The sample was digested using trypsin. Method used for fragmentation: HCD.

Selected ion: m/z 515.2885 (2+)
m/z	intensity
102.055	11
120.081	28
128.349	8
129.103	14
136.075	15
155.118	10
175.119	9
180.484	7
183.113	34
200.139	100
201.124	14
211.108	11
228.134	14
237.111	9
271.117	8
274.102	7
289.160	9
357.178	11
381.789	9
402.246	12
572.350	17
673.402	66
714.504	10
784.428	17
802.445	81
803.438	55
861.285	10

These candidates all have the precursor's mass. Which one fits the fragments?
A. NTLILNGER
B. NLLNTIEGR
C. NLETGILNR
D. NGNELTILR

(C)
Matches (b and y ions) = 1 for A, 3 for B, 8 for C and 1 for D.

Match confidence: 99%
Fragment assignments: y1 at 175.119, y2 at 289.160, y3 at 402.246, y5 at 572.350, y6 at 673.402, y7 at 802.445, b2 at 228.134, b3 at 357.178, y7-H2O at 784.428, b2-NH3 at 211.108, a2 at 200.139, imm. E at 102.055